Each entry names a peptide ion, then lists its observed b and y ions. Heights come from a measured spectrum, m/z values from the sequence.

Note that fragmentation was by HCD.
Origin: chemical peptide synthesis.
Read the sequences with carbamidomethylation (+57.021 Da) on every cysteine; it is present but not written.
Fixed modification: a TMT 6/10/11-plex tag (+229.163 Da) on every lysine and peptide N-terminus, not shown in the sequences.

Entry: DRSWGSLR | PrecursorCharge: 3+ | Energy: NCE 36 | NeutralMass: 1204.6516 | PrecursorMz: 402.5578
idx|m/z|Relative intensity [%]|annotation
1|175.12|75|y1
2|188.12|3|y3^2
3|251.15|35|b2^2
4|288.20|11|y2
5|294.67|6|b3^2
6|345.20|20|b1
7|375.24|18|y3
8|387.71|2|b4^2
9|416.22|17|b5^2
10|431.24|27|y7^2
11|432.26|100|y4
12|459.74|39|b6^2
13|501.30|2|b2
14|516.28|11|b7^2
15|588.33|2|b3
16|618.34|25|y5
17|705.37|22|y6
18|831.43|2|b5
19|918.46|4|b6

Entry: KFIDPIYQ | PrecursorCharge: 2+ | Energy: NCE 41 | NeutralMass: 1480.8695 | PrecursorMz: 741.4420
idx|m/z|Relative intensity [%]|annotation
1|147.08|14|y1
2|310.14|9|y2
3|481.81|100|b4^2
4|530.33|18|b5^2
5|586.88|4|b6^2
6|587.43|13|b1
7|734.50|9|b2
8|847.58|4|b3
9|962.61|17|b4
10|1059.66|1|b5

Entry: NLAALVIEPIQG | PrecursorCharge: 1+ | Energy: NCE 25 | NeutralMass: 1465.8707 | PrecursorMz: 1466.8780
idx|m/z|Relative intensity [%]|annotation
1|344.21|1|b1
2|414.23|5|y4
3|457.30|4|b2
4|528.33|7|b3
5|543.28|2|y5
6|599.37|12|b4
7|712.46|27|b5
8|811.52|52|b6
9|924.61|48|b7
10|1053.65|100|b8
11|1150.70|2|b9
12|1263.79|9|b10
13|1391.85|7|b11

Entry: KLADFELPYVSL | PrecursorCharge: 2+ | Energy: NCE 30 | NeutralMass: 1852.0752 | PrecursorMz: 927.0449
idx|m/z|Relative intensity [%]|annotation
1|132.10|2|y1
2|219.13|10|y2
3|318.20|7|y3
4|481.27|2|y4
5|578.32|38|y5
6|581.85|49|b6^2
7|587.43|6|b1
8|638.39|100|b7^2
9|686.92|37|b8^2
10|691.40|4|y6
11|700.51|3|b2
12|768.45|41|b9^2
13|771.55|3|b3
14|817.98|11|b10^2
15|861.50|4|b11^2
16|886.58|18|b4
17|1033.64|5|b5
18|1162.69|34|b6
19|1275.77|55|b7
20|1535.89|2|b9

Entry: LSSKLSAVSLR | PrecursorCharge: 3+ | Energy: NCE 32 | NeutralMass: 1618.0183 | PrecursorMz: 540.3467
idx|m/z|Relative intensity [%]|annotation
1|175.12|73|y1
2|288.20|6|y2
3|343.25|14|b1
4|430.29|4|b2
5|437.79|11|b4^2
6|494.33|14|b5^2
7|517.32|5|b3
8|537.85|19|b6^2
9|545.34|4|y5
10|551.86|5|y8^2
11|573.37|53|b7^2
12|595.38|13|y9^2
13|622.90|60|b8^2
14|632.37|11|y6
15|638.89|56|y10^2
16|666.42|100|b9^2
17|722.96|46|b10^2
18|745.46|17|y7